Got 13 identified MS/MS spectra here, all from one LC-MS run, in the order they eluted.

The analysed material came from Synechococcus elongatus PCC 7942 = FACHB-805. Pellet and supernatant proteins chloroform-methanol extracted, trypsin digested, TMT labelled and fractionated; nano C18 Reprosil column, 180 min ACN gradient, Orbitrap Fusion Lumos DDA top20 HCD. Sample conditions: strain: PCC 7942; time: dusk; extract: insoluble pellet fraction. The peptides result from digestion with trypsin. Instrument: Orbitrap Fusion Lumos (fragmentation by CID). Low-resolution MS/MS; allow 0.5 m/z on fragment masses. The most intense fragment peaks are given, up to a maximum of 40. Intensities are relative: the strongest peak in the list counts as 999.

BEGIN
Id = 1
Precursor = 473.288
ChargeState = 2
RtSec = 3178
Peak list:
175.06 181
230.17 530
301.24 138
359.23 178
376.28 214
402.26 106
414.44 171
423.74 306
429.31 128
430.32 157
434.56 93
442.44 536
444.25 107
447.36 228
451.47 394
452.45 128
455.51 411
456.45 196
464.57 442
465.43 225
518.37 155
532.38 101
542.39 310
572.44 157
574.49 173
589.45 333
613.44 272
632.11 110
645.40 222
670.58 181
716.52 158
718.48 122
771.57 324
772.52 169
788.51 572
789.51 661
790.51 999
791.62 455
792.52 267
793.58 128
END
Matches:
- [+229.1629]-ALQAGTR (0.99)
Peaks accounted for:
* 175.06 = y1
* 532.38 = y5
* 645.40 = y6
* 301.24 = b1
* 414.44 = b2
* 542.39 = b3
* 613.44 = b4
* 670.58 = b5
* 771.57 = b6
* 464.57 = precursor-H2O++
* 772.52 = b6 13C

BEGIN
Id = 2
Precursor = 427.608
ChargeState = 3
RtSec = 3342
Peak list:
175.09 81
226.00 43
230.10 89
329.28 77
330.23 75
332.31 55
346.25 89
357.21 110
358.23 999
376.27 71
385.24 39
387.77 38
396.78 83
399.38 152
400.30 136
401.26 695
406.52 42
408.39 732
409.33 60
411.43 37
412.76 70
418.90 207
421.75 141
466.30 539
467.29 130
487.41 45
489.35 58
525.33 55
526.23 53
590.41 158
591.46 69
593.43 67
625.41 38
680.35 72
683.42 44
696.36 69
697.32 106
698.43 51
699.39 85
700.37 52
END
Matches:
- [+229.1629]-VHPQTIK[+229.1629] (0.99)
Peaks accounted for:
* 376.27 = y1
* 489.35 = y2
* 590.41 = y3
* 408.39 = y5++
* 329.28 = b1
* 466.30 = b2
* 346.25 = b4++
* 396.78 = b5++
* 358.23 = y1-H2O
* 399.38 = y5-H2O++
* 421.75 = precursor-H2O+++
* 467.29 = b2 13C
* 591.46 = y3 13C

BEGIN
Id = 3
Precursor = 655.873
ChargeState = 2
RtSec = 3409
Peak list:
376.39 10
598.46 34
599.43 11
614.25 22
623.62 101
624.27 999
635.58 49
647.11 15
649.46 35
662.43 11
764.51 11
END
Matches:
- [+229.1629]-M[+15.9949]GIDATTK[+229.1629] (0.90)
Peaks accounted for:
* 376.39 = y1
* 649.46 = y4
* 662.43 = b4

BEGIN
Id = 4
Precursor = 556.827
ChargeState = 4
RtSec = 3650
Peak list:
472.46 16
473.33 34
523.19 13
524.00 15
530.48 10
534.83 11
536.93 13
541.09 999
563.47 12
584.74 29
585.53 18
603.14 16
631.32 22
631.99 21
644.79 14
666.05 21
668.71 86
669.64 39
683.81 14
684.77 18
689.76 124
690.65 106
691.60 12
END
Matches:
- [+229.1629]-YGRPM[+15.9949]LGC[+57.0215]TIK[+229.1629]PK[+229.1629] (0.90)
Peaks accounted for:
* 473.33 = y2
* 631.32 = y7++

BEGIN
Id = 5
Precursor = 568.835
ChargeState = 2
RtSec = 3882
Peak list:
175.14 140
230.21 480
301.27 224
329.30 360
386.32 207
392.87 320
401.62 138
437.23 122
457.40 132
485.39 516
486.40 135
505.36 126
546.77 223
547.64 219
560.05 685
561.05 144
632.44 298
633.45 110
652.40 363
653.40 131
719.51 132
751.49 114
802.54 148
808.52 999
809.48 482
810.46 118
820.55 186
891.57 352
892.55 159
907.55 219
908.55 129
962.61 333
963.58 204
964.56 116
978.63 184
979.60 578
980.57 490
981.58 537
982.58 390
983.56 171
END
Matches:
- [+229.1629]-VGVFSTAAR (0.99)
Peaks accounted for:
* 175.14 = y1
* 505.36 = y5
* 652.40 = y6
* 751.49 = y7
* 808.52 = y8
* 329.30 = b1
* 386.32 = b2
* 485.39 = b3
* 632.44 = b4
* 719.51 = b5
* 820.55 = b6
* 891.57 = b7
* 962.61 = b8
* 802.54 = b6-H2O
* 301.27 = a1
* 457.40 = a3
* 560.05 = precursor-H2O++
* 486.40 = b3 13C
* 633.45 = b4 13C
* 653.40 = y6 13C
* 809.48 = y8 13C
* 892.55 = b7 13C
* 963.58 = b8 13C

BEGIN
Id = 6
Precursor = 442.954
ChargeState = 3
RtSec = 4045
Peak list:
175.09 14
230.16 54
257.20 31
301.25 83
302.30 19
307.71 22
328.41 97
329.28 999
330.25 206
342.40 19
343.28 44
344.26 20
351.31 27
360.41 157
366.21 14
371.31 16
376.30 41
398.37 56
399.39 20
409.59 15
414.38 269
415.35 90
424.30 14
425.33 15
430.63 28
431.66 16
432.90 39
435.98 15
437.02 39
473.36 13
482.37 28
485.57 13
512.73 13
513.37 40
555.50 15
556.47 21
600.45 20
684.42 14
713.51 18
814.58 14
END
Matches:
- [+229.1629]-SLLGLTHK[+229.1629] (0.90)
Peaks accounted for:
* 376.30 = y1
* 513.37 = y2
* 257.20 = y2++
* 307.71 = y3++
* 437.02 = precursor-H2O+++

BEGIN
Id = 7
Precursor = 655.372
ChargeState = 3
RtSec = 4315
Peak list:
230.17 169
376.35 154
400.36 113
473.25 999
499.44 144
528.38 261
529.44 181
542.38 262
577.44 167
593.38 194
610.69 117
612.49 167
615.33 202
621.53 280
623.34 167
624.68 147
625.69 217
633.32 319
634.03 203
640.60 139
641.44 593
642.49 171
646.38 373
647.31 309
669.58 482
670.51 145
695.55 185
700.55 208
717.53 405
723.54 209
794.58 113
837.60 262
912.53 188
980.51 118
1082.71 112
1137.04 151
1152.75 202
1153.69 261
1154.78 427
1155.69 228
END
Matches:
- [+229.1629]-AGLALNC[+57.0215]QIAPYSK[+229.1629] (0.90)
Peaks accounted for:
* 376.35 = y1
* 723.54 = y4
* 794.58 = y5
* 542.38 = b4
* 621.53 = b10++
* 669.58 = b11++
* 646.38 = y9-H2O++
* 612.49 = b10-H2O++

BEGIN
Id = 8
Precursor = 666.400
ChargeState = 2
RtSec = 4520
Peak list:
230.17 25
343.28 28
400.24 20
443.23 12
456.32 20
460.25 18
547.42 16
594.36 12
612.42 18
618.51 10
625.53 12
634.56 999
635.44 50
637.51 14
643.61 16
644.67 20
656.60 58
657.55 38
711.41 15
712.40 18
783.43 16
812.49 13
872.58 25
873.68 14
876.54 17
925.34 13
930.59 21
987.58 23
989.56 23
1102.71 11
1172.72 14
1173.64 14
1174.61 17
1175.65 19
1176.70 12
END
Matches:
- [+229.1629]-LLGVM[+15.9949]IPSTR (0.90)
Peaks accounted for:
* 460.25 = y4
* 989.56 = y9
* 343.28 = b1
* 456.32 = b2
* 872.58 = b6
* 873.68 = b6 13C

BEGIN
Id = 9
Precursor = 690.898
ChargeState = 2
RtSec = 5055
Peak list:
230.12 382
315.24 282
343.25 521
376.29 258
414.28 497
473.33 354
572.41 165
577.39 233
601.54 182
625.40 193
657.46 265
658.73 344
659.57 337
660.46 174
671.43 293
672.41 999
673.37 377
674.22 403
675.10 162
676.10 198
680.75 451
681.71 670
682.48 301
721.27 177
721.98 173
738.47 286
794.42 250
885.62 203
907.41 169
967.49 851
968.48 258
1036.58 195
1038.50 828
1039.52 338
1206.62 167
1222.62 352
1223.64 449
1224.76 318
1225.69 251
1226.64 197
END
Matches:
- [+229.1629]-IAPNLFSSFR (0.99)
Peaks accounted for:
* 967.49 = y8
* 1038.50 = y9
* 343.25 = b1
* 414.28 = b2
* 625.40 = b4
* 738.47 = b5
* 885.62 = b6
* 1206.62 = b9
* 315.24 = a1
* 681.71 = precursor-H2O++
* 968.48 = y8 13C
* 1039.52 = y9 13C

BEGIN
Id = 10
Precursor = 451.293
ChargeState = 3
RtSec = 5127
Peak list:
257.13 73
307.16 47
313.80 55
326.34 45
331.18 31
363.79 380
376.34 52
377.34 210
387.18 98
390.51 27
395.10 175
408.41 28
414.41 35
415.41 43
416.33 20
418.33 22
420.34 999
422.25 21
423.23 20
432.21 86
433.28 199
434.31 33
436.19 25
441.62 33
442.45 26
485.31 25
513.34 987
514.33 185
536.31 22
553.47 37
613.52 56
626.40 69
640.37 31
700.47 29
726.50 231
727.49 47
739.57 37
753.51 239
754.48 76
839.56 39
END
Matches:
- [+229.1629]-ALAQLLPQLR (0.99)
Peaks accounted for:
* 416.33 = y3
* 513.34 = y4
* 626.40 = y5
* 313.80 = y5++
* 739.57 = y6
* 414.41 = b2
* 485.31 = b3
* 613.52 = b4
* 726.50 = b5
* 363.79 = b5++
* 839.56 = b6
* 420.34 = b6++
* 514.33 = y4 13C
* 727.49 = b5 13C

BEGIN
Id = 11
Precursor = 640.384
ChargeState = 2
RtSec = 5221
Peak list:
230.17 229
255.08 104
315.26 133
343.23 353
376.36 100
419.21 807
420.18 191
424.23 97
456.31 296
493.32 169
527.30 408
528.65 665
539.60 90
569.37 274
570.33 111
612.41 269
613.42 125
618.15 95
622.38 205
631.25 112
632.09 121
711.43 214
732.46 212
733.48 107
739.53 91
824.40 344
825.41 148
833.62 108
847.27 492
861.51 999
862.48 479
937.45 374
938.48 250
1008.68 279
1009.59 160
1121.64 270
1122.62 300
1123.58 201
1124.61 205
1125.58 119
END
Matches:
- [+229.1629]-LLLYEFPR (0.99)
Peaks accounted for:
* 419.21 = y3
* 711.43 = y5
* 824.40 = y6
* 937.45 = y7
* 343.23 = b1
* 456.31 = b2
* 569.37 = b3
* 732.46 = b4
* 861.51 = b5
* 1008.68 = b6
* 255.08 = y2-NH3
* 315.26 = a1
* 631.25 = precursor-H2O++
* 420.18 = y3 13C
* 570.33 = b3 13C
* 733.48 = b4 13C
* 825.41 = y6 13C
* 862.48 = b5 13C
* 938.48 = y7 13C
* 1009.59 = b6 13C

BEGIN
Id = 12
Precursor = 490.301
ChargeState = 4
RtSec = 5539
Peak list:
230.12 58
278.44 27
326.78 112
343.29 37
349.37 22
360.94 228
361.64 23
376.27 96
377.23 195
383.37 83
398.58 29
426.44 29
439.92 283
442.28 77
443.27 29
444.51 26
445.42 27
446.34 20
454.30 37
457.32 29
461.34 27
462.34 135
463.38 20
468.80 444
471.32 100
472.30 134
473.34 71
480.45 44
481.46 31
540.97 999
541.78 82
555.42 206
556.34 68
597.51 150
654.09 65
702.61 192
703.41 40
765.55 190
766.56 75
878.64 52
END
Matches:
- [+229.1629]-VLLPLLPAVDAAPFHR (0.99)
Peaks accounted for:
* 230.12 = y3++
* 540.97 = y10++
* 360.94 = y10+++
* 597.51 = y11++
* 654.09 = y12++
* 702.61 = y13++
* 468.80 = y13+++
* 555.42 = b3
* 326.78 = b4++
* 765.55 = b5
* 383.37 = b5++
* 878.64 = b6
* 439.92 = b6++
* 766.56 = b5 13C

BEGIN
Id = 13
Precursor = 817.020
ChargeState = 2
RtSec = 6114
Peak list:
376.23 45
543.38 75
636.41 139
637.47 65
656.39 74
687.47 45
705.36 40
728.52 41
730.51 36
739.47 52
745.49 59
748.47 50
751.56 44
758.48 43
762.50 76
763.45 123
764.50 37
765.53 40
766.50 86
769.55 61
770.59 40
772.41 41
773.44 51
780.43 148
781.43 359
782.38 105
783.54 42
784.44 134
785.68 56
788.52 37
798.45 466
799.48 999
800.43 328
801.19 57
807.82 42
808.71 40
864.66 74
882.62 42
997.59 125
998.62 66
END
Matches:
- [+229.1629]-ALELILDFLK[+229.1629] (0.90)
Peaks accounted for:
* 376.23 = y1
* 636.41 = y3
* 543.38 = b3
* 656.39 = b4
* 769.55 = b5
* 882.62 = b6
* 997.59 = b7
* 637.47 = y3 13C
* 998.62 = b7 13C